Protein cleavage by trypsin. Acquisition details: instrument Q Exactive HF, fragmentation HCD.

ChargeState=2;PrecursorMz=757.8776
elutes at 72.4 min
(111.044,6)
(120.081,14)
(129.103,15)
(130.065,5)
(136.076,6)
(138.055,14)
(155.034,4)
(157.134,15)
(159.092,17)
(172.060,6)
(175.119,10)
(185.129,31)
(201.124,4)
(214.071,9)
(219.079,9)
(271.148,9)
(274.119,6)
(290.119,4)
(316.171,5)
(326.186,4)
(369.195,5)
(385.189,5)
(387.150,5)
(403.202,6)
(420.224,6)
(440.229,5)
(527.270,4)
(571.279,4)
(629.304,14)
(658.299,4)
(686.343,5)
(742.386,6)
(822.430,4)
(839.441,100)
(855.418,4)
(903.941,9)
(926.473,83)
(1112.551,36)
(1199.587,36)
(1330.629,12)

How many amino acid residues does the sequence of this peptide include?
The peptide is 13 residues long.

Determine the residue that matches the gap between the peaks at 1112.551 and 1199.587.
The observed gap, 87.036, agrees with the residue mass of serine (S), 87.032.

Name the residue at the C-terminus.
Arginine (R)

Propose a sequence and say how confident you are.
LAMSWSPLGSYFR 99%

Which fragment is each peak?
839.441 (y7), 926.473 (y8), 1199.587 (y10), 1112.551 (y9), 185.129 (b2), 159.092 (W immonium), 157.134 (a2), 120.081 (F immonium), 629.304 (y5), 1330.629 (y11), 175.119 (y1), 219.079 (int MS), 420.224 (y7(2+)), 403.202 (b4), 136.076 (Y immonium), 274.119 (int SW), 742.386 (y6), 385.189 (b4-H2O), 316.171 (b3), 658.299 (b6-H2O), 290.119 (int AMS)

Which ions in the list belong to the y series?
y1, y5, y6, y7, y8, y9, y10 and y11.

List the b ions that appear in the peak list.
b2, b3 and b4.